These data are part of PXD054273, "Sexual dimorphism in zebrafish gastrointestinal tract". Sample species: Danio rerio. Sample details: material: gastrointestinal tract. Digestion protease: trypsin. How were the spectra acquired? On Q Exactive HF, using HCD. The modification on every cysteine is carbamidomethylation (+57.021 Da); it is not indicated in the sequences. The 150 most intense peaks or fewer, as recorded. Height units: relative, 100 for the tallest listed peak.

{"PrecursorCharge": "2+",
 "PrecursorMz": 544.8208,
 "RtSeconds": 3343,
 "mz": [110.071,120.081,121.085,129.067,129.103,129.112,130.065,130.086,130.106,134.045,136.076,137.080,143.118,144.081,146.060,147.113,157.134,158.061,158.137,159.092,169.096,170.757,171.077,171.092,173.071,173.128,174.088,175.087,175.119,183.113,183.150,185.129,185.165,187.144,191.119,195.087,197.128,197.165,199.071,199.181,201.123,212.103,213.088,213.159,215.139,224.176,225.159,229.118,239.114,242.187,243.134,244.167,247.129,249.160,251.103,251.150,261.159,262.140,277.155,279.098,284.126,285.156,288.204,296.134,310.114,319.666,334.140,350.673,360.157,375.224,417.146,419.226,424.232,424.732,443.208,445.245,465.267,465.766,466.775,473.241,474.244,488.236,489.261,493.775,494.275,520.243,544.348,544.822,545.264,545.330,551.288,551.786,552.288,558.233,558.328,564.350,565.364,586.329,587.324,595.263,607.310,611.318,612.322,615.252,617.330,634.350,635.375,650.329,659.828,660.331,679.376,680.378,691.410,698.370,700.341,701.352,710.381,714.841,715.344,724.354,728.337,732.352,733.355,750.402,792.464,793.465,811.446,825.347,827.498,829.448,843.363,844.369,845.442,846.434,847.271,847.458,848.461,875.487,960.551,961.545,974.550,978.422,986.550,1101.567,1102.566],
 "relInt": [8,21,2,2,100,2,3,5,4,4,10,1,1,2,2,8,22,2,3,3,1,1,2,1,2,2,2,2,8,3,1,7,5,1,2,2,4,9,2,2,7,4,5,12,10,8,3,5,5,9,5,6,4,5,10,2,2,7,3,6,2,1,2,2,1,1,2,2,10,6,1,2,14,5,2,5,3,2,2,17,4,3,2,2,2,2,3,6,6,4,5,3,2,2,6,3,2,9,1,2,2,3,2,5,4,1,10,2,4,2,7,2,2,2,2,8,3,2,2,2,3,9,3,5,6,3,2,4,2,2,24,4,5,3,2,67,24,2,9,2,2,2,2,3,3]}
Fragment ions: y1-H2O+ = 129.103 | y7+ = 847.458 | y7+ isotope = 848.461 | F immonium = 120.081 | int LPDF = 473.241 | y7++ = 424.232 | int PDF = 360.157 | y5+ = 635.375 | b2+ = 242.187 | int PDFLID = 701.352 | b2-H2O+ = 224.176 | y1+ = 147.113 | y2+ = 262.140 | y3+ = 375.224 | parent++ = 544.822 | y1-NH3+ = 130.086 | y6+ = 750.402 | y7++ isotope = 424.732 | int LPDF isotope = 474.244 | b2-NH3+ = 225.159 | b7+ = 827.498 | F immonium isotope = 121.085 | y7-H2O+ = 829.448
Suggested sequence: KLPDFLIDK
How sure: near certain
Could also be: n/a
PTMs: none | Calculated mass: 1087.6277 Da | Error: -0.6 ppm | Explained intensity: 43% | Cleavages seen: 6 of 8 | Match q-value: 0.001 | Protein match: Apoptosis inhibitor 5 (api5, R4GDP5) | Residues: 356-364 | Taxon: Danio rerio